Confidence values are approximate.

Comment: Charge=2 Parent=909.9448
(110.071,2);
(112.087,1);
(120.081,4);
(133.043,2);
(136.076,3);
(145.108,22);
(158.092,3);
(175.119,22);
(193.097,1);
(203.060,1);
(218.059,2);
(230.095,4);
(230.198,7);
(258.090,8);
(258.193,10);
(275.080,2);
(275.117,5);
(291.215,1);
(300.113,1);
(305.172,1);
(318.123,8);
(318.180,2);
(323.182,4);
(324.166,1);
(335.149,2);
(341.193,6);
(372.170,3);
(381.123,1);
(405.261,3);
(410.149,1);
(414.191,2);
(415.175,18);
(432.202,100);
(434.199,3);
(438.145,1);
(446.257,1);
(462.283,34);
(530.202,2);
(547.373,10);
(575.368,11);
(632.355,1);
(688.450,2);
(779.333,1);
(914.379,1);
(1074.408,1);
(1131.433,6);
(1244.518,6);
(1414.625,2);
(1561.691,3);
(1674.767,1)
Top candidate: [iTRAQ4plex]-IFGIIGC[Carbamidomethyl]GYFDPC[Carbamidomethyl]R
Confidence: 99%
Monoisotopic mass: 1817.8715 Da
Precursor error: +2.0 ppm
Share of listed intensity explained: 89%
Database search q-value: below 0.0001
Protein: Dynein axonemal heavy chain 8 (Dnah8, Q91XQ0)
Organism: Mus musculus
Observed mass: 1817.875 Da
Stretches of unproven order: G8-D11
Peak labels:
| m/z | ion |
|---|---|
| 112.087 | imm. R-NH3 |
| 120.081 | imm. F |
| 133.043 | imm. C(cam) |
| 136.076 | imm. Y |
| 145.108 | tag ion |
| 158.092 | y1-NH3 |
| 175.119 | y1 |
| 218.059 | internal GC[Carbamidomethyl] |
| 230.095 | internal PC[Carbamidomethyl]-CO |
| 230.198 | a1 |
| 258.090 | internal PC[Carbamidomethyl] |
| 258.193 | b1 |
| 275.080 | internal GC[Carbamidomethyl]G |
| 318.123 | y2-NH3 |
| 318.180 | internal FGI |
| 335.149 | y2 |
| 381.123 | internal C[Carbamidomethyl]GY |
| 405.261 | b2 |
| 414.191 | y3-H2O |
| 415.175 | y3-NH3 |
| 432.202 | y3 |
| 438.145 | internal GC[Carbamidomethyl]GY |
| 462.283 | b3 |
| 530.202 | y4-NH3 |
| 547.373 | a4 |
| 575.368 | b4 |
| 688.450 | b5 |
| 914.379 | y7 |
| 1074.408 | y8 |
| 1131.433 | y9 |
| 1244.518 | y10 |
| 1414.625 | y12 |
| 1561.691 | y13 |

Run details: The sample was prepared from Mus musculus. Experimental condition: material: sperm; itraq mix: Cmtm4 knockout and wild type. Digest: trypsin. Spectrometer: Q Exactive.